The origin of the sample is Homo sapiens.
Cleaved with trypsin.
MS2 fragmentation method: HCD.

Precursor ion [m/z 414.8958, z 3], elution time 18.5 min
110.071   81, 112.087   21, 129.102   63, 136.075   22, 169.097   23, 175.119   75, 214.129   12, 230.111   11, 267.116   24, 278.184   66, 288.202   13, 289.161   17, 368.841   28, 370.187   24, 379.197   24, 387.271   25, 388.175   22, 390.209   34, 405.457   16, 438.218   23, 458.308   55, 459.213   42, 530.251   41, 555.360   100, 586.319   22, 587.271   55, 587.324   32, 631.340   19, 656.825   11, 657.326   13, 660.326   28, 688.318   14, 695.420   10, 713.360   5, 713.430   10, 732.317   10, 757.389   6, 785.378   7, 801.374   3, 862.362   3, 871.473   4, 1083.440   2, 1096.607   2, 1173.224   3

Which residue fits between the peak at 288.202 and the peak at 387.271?
Between the peaks lies a gap of 99.069, matching valine (V), for which the residue mass is 99.068.

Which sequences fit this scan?
RAC[Carbamidomethyl]AAGTPAVIR [very strong, 99%]

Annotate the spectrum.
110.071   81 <?>, 112.087   21 <imm R-NH3>, 129.102   63 <?>, 136.075   22 <?>, 169.097   23 <internal PA>, 175.119   75 <y1>, 214.129   12 <?>, 230.111   11 <b4++>, 267.116   24 <?>, 278.184   66 <y5++>, 288.202   13 <y2>, 289.161   17 <?>, 368.841   28 <?>, 370.187   24 <?>, 379.197   24 <?>, 387.271   25 <y3>, 388.175   22 <b3>, 390.209   34 <?>, 405.457   16 <?>, 438.218   23 <?>, 458.308   55 <y4>, 459.213   42 <b4>, 530.251   41 <b5>, 555.360   100 <y5>, 586.319   22 <?>, 587.271   55 <b6>, 587.324   32 <?>, 631.340   19 <?>, 656.825   11 <?>, 657.326   13 <?>, 660.326   28 <a7>, 688.318   14 <b7>, 695.420   10 <y7-H2O>, 713.360   5 <?>, 713.430   10 <y7>, 732.317   10 <?>, 757.389   6 <?>, 785.378   7 <b8>, 801.374   3 <?>, 862.362   3 <?>, 871.473   4 <?>, 1083.440   2 <?>, 1096.607   2 <?>, 1173.224   3 <?>

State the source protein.
Host cell factor 1 (HCFC1, P51610), residues 1137 to 1148.

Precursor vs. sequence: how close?
m/z (calc) = 414.8960; error = -0.6 ppm.